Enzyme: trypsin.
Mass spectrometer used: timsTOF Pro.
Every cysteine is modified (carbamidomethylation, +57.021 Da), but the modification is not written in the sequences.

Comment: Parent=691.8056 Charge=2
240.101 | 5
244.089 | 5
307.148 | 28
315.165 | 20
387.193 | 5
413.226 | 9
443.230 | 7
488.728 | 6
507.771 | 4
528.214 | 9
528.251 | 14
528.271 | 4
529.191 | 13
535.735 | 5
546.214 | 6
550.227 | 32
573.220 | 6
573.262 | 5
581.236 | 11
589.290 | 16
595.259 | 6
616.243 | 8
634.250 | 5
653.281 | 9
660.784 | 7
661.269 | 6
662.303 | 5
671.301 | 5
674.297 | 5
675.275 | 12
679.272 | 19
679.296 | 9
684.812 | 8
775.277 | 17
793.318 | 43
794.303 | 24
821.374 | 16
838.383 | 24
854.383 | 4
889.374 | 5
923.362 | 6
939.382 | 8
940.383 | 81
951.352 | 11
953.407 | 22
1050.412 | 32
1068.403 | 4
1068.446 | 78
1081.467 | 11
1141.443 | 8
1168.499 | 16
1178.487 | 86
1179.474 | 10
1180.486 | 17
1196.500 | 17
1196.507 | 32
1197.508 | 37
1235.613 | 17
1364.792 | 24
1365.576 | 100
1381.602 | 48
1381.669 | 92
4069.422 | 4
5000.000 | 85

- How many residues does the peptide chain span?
  Its length is 11 residues.

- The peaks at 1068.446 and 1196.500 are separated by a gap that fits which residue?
  Peak-to-peak difference 128.054; matches glutamine (Q), residue mass 128.059.

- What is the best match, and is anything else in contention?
  #1 SVQQFNENECK (prob. 99%)

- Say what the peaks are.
  307.15 → y2
315.17 → b3
443.23 → b4
550.23 → y4
573.26 → b5-17
661.27 → y5-18
679.27 → y5
793.32 → y6
923.36 → y7-17
940.38 → y7
1050.41 → y8-18
1068.45 → y8
1178.49 → y9-18
1179.47 → y9-17
1196.50 → y9

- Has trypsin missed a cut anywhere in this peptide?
  No missed sites.

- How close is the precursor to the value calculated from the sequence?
  The calculated m/z equals 691.8039; accordingly, the error equals +2.5 ppm.

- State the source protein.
  GTPase-activating protein and VPS9 domain-containing protein 1 (EDS130_LOCUS3003, A0A813QC93, Adineta ricciae), residues 1152 to 1162; the same sequence is also encoded elsewhere (other genes: 2).

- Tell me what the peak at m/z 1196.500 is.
  Identity of m/z 1196.500: y9 - the last 9 residues (QQFNENECK), charge 1+.